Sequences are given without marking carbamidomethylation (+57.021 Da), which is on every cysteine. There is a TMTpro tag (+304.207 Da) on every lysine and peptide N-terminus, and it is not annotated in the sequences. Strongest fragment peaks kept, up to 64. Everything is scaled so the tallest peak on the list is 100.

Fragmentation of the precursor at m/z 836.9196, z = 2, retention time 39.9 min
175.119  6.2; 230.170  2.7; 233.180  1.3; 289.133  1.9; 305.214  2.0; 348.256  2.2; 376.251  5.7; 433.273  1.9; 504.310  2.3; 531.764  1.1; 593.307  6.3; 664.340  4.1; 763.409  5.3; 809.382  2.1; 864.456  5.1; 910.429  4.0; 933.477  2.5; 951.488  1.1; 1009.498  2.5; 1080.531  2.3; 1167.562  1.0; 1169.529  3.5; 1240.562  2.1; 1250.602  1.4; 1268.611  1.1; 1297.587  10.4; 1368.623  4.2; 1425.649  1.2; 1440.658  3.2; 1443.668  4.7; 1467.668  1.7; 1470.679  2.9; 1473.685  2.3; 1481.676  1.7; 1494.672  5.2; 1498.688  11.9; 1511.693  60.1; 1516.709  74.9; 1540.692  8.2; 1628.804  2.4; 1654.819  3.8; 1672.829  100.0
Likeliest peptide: AGACVTSESTVMR
How sure: 99%
Next best: none close
Formula: C61[13C]7H118N18[15N]2O24S2 | Calculated mass: 1671.8245 Da | Intensity explained: 48% | Bonds covered: 11 of 12 | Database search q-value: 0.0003 | Observed mass: 1671.825 Da | Order taken from the database: V11-M12
Marked peaks:
175.119  6.2 y1; 230.170  2.7 unknown; 233.180  1.3 unknown; 289.133  1.9 y2-NH3; 305.214  2.0 whole tag; 348.256  2.2 a1; 376.251  5.7 b1; 433.273  1.9 b2; 504.310  2.3 b3; 531.764  1.1 unknown; 593.307  6.3 y5; 664.340  4.1 b4; 763.409  5.3 b5; 809.382  2.1 y7; 864.456  5.1 b6; 910.429  4.0 y8; 933.477  2.5 b7-H2O; 951.488  1.1 b7; 1009.498  2.5 y9; 1080.531  2.3 b8; 1167.562  1.0 b9; 1169.529  3.5 y10; 1240.562  2.1 y11; 1250.602  1.4 b10-H2O; 1268.611  1.1 b10; 1297.587  10.4 y12; 1368.623  4.2 unknown; 1425.649  1.2 unknown; 1440.658  3.2 unknown; 1443.668  4.7 unknown; 1467.668  1.7 unknown; 1470.679  2.9 unknown; 1473.685  2.3 unknown; 1481.676  1.7 unknown; 1494.672  5.2 unknown; 1498.688  11.9 unknown; 1511.693  60.1 unknown; 1516.709  74.9 unknown; 1540.692  8.2 unknown; 1628.804  2.4 unknown; 1654.819  3.8 unknown; 1672.829  100.0 p

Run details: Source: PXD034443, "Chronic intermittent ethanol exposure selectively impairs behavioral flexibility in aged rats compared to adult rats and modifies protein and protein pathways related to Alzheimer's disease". The material is from Rattus norvegicus. Experimental condition: material: hippocampus; time: young adult (8 weeks old at start); tmt mix: ethanol gavage and water gavage rats; fraction: 18. Digested with trypsin. MS used: Q Exactive HF.